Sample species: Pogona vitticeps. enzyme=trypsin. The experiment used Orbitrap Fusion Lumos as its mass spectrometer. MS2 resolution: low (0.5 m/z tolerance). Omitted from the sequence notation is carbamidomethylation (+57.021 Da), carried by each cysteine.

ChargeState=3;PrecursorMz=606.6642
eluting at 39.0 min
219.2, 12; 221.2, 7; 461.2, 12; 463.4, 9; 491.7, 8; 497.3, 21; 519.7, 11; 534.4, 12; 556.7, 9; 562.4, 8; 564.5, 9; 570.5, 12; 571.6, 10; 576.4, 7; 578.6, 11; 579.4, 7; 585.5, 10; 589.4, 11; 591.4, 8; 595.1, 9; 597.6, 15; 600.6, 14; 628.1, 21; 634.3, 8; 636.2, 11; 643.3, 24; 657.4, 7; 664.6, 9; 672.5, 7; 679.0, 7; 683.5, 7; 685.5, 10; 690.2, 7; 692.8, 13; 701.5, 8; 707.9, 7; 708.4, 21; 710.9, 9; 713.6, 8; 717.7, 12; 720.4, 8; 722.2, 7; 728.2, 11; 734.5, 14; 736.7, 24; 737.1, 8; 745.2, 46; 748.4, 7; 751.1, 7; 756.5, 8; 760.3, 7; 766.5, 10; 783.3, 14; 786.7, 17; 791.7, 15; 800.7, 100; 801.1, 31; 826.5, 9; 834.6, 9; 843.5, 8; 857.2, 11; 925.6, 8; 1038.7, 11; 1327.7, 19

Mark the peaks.
800.7 b15++
736.7 b14++
628.1 b12++
570.5 b11++
219.2 y2+
857.2 b16++ or y16-H2O++
519.7 b10++
1038.7 b10+
585.5 b6+
685.5 a7+
463.4 b9++
826.5 b8+
564.5 y5+
713.6 b7+
925.6 b9+
707.9 b13++
672.5 y12-H2O++

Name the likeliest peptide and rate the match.
- SGKPSKKIVITDCGQLS (99%)

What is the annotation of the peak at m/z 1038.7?
m/z 1038.7 is labelled b10+, which refers to the first 10 residues (SGKPSKKIVI), charge 1+.

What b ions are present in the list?
b6, b7, b8, b9, b10, b11, b12, b13, b14 and b15.

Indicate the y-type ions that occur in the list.
y2 and y5.

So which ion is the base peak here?
The peak at m/z 800.7 is the ion b15++, which here means the first 15 residues (SGKPSKKIVITDCGQ), charge 2+.